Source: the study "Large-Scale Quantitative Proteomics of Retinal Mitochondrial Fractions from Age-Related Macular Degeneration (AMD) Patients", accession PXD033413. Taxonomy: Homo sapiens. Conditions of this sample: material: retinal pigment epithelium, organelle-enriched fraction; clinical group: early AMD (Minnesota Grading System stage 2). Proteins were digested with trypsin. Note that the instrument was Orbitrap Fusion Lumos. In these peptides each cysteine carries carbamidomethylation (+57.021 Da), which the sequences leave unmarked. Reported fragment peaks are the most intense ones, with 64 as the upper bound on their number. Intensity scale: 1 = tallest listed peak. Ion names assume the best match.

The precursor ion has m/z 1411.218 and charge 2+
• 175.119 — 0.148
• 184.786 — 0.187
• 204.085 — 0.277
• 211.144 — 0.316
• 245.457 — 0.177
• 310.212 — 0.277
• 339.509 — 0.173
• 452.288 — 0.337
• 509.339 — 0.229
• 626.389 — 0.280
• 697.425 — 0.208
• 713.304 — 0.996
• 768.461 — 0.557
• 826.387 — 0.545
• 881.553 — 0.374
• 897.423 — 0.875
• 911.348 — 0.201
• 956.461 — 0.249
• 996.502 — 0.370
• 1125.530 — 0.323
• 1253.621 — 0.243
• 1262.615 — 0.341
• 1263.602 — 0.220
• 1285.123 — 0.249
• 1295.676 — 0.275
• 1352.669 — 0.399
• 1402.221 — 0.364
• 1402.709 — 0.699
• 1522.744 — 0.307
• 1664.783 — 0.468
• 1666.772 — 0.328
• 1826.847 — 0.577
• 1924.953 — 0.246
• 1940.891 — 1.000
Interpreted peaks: 175.119 = y1 +R; 713.304 = y5; 826.387 = y6 +I; 897.423 = y7 +A; 996.502 = y8 +V; 1125.530 = y9 +E; 1352.669 = y12 +GGL; 1826.847 = y17; 1940.891 = y18 +N; 626.389 = b6; 697.425 = b7 +A; 768.461 = b8 +A; 881.553 = b9 +I; 1664.783 = y15-H2O; 1402.221 = prec-H2O²⁺; 1402.709 = prec-NH3²⁺; 211.144 = PI internal; 310.212 = PIV internal; 452.288 = PIVAA internal
Call: STKPIVAAINGSCLGGGLEVAISCQYR 0.99
PTMs: only the fixed ones | Calculated mass: 2820.4262 Da | Explained intensity: 71% | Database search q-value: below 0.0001 | Protein: Trifunctional enzyme subunit alpha, mitochondrial (HADHA, P40939) | Species: Homo sapiens | Observed mass: 2820.421 Da | Order not fixed by the main ion series: S1-V6, G11-G15, G16-L18, S23-Y26